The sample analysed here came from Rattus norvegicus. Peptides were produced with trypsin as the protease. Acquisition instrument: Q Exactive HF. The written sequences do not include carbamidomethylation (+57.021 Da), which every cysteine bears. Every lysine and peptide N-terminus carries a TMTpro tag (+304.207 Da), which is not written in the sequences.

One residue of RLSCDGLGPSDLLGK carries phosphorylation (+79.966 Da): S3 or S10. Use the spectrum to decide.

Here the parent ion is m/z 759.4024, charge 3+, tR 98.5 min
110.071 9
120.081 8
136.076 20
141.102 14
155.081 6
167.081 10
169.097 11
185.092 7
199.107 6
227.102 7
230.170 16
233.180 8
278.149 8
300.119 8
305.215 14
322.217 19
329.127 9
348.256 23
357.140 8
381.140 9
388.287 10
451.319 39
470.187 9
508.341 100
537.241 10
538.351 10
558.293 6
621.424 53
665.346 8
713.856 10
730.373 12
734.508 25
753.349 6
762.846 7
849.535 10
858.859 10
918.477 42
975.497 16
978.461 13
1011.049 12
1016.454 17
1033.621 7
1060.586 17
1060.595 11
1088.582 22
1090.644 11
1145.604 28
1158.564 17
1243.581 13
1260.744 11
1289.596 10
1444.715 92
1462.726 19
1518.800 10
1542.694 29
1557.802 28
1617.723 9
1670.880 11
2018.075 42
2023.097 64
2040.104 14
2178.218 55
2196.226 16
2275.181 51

b5 at 1016.454, b8 at 1243.581 and y10 at 1260.744 will fit S3 but will not fit S10. RLS(+79.97)CDGLGPSDLLGK, modified at S3.

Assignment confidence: almost certain
Explained peaks:
451.319  y1
508.341  y2
621.424  y3
734.508  y4
849.535  y5
1033.621  y7
1090.644  y8
1260.744  y10
1016.454  b5
537.241  b6^2+
1243.581  b8
1542.694  b11
322.217  b3-H3PO4^2+
918.477  b5-H3PO4
975.497  b6-H3PO4
1088.582  b7-H3PO4
1145.604  b8-H3PO4
665.346  b10-H3PO4^2+
1444.715  b11-H3PO4
762.846  b11-H2O^2+
1557.802  b12-H3PO4
1670.880  b13-H3PO4
155.081  GP internal
167.081  PS-H2O internal
185.092  PS internal
300.119  PSD internal
357.140  GPSD internal
305.215  whole tag